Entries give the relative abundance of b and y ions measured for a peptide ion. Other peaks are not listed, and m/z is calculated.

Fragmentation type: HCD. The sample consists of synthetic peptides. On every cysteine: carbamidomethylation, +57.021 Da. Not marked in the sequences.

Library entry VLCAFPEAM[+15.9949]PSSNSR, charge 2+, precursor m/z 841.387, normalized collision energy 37
175.119	187	y1
213.160	375	b2
262.151	31	y2
373.190	500	b3
376.194	125	y3
444.228	125	b4
463.226	94	y4
546.243	156	y10++
550.258	62	y5
647.311	999	y6
794.346	94	y7
865.383	156	y8
994.426	125	y9
1091.479	687	y10
1238.547	125	y11
1309.584	62	y12

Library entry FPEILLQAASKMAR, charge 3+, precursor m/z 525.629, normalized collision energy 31
175.119	189	y1
245.128	216	b2
246.156	27	y2
296.665	81	y5++
332.184	108	y6++
367.703	108	y7++
374.171	162	b3
377.197	162	y3
431.732	189	y8++
487.255	81	b4
488.274	486	y9++
505.292	108	y4
544.816	675	y10++
592.324	405	y5
600.339	108	b5
601.358	837	y11++
663.361	378	y6
665.365	54	b12++
665.879	999	y12++
713.423	81	b6
714.406	567	y13++
734.398	513	y7
862.456	324	y8
975.540	162	y9
1088.625	81	y10

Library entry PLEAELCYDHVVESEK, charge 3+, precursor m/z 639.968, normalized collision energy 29
147.113	280	y1
211.144	529	b2
340.187	260	b3
363.187	220	y3
411.224	50	b4
492.230	180	y4
540.266	60	b5
553.262	50	y9++
591.298	250	y5
614.769	70	b10++
633.277	190	y10++
664.303	50	b11++
689.819	250	y11++
754.340	280	y12++
789.859	450	y13++
854.380	999	y14++
910.922	470	y15++
942.453	180	y8
1105.516	270	y9
1265.547	210	y10

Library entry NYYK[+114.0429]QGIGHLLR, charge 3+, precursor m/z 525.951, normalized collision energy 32
175.119	210	y1
269.677	120	y4++
278.114	220	b2
288.203	190	y2
298.187	190	y5++
383.240	170	y7++
401.287	300	y3
441.177	120	b3
447.269	100	y8++
538.346	200	y4
568.338	460	y9++
595.367	999	y5
649.870	789	y10++
708.452	160	y6
731.402	190	y11++
765.473	779	y7
893.532	699	y8
1135.669	50	y9

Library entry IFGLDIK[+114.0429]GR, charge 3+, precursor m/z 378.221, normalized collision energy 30
175.119	70	y1
232.140	529	y2
261.160	130	b2
294.185	80	y4++
318.181	150	b3
351.698	20	y5++
408.240	100	y6++
474.278	689	y3
546.292	50	b5
587.362	440	y4
702.389	999	y5
815.473	240	y6
872.495	300	y7

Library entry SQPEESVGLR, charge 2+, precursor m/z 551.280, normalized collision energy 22
216.098	549	b2
345.224	20	y3
443.735	999	y8++
531.325	20	y5
660.367	30	y6
789.410	10	y7
886.463	919	y8

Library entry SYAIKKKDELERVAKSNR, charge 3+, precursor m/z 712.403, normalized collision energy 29
175.119	115	y1
251.103	327	b2
322.140	749	b3
415.751	38	y7++
435.224	96	b4
536.815	154	y9++
601.336	480	y10++
658.849	173	y11++
722.897	577	y12++
786.944	903	y13++
850.992	999	y14++
907.534	307	y15++
934.536	154	b8
943.053	384	y16++

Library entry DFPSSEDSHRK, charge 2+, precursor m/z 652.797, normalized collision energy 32
147.113	10	y1
263.103	50	b2
303.214	20	y2
429.707	40	y7++
440.273	20	y3
473.223	60	y8++
521.749	999	y9++
527.305	70	y4
595.283	130	y10++
642.332	50	y5
771.374	40	y6
858.406	90	y7
945.438	140	y8
1042.491	210	y9

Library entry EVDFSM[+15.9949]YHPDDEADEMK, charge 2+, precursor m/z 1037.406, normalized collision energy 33
147.113	160	y1
278.153	280	y2
344.145	50	b3
407.196	100	y3
522.223	90	y4
578.246	40	b5
593.260	100	y5
722.303	140	y6
834.312	40	b14++
837.329	120	y7
865.837	80	y14++
923.351	50	y15++
1025.403	160	b8
1049.409	999	y9
1186.468	210	y10
1349.531	40	y11

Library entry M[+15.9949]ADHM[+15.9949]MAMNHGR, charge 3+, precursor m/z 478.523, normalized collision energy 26
175.119	259	y1
185.103	259	y3++
219.080	222	b2
232.140	296	y2
242.125	148	y4++
307.645	259	y5++
309.604	333	b5++
369.199	851	y3
375.124	296	b6++
410.643	444	b7++
471.166	148	b4
482.202	370	y8++
483.242	999	y4
550.731	481	y9++
608.244	777	y10++
614.283	962	y5
618.201	148	b5
643.763	629	y11++
685.320	296	y6
749.242	111	b6
816.360	185	y7
820.279	222	b7
963.396	111	y8

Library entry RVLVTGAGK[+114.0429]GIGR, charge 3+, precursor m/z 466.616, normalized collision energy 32
175.119	60	y1
232.140	200	y2
256.177	20	b2
285.192	10	b5++
322.696	180	y5++
345.224	90	y3
351.206	110	y6++
369.261	240	b3
386.725	80	y7++
402.246	999	y4
415.236	40	y8++
465.759	30	y9++
468.329	310	b4
498.801	20	b9++
569.377	90	b5
626.398	440	b6
644.384	160	y5
697.436	220	b7
701.405	360	y6
754.457	160	b8
829.464	170	y8
930.512	60	y9

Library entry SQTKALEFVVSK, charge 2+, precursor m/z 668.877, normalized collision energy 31
147.113	260	y1
216.098	699	b2
234.145	999	y2
317.146	220	b3
333.213	450	y3
379.706	20	b7++
432.282	120	y4
445.241	50	b4
453.240	100	b8++
502.774	60	b9++
510.808	110	y9++
516.278	470	b5
561.332	320	y10++
579.350	210	y5
595.824	20	b11++
625.361	30	y11++
629.362	100	b6
708.393	170	y6
758.404	140	b7
821.477	310	y7
892.514	649	y8
905.473	250	b8
1004.541	270	b9
1020.609	240	y9
1103.609	150	b10
1121.656	390	y10
1190.642	40	b11

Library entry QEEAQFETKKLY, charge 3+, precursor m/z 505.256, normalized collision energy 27
182.081	999	y1
258.108	62	b2
295.165	125	y2
326.705	146	y5++
391.226	62	y6++
423.260	250	y3
458.188	62	b4
464.761	520	y7++
528.790	270	y8++
551.355	62	y4
564.308	645	y9++
586.247	21	b5
628.830	520	y10++
652.403	187	y5
666.843	83	b11++
693.351	83	y11++
781.445	104	y6
928.514	125	y7